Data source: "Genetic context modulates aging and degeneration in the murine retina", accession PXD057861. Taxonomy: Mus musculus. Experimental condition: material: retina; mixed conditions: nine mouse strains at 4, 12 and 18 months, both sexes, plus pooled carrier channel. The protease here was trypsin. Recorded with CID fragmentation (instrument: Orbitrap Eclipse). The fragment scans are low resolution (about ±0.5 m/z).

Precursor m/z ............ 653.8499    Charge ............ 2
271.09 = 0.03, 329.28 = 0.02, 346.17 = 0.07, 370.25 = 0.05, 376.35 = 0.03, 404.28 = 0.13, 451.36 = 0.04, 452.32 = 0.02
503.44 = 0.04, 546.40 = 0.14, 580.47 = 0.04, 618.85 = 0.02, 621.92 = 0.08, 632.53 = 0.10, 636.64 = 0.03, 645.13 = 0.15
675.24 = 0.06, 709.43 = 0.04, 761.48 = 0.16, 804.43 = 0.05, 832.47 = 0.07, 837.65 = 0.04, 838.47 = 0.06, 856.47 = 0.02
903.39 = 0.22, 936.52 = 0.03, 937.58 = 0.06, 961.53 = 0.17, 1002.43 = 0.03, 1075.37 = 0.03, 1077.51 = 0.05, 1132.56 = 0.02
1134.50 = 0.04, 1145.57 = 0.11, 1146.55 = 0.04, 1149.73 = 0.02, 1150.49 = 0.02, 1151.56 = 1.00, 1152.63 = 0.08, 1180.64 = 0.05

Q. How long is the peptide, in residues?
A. 9 residues.

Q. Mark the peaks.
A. 346.17 is y3, 376.35 is a1, 404.28 is b1, 503.44 is b2, 546.40 is y5, 632.53 is b3, 645.13 is precursor-18^2, 675.24 is y6, 761.48 is b4, 832.47 is b5, 903.39 is y8, 961.53 is b6, 1132.56 is b8

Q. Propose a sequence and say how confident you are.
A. {"(+304.21)-VVEEAENGR": "99%"}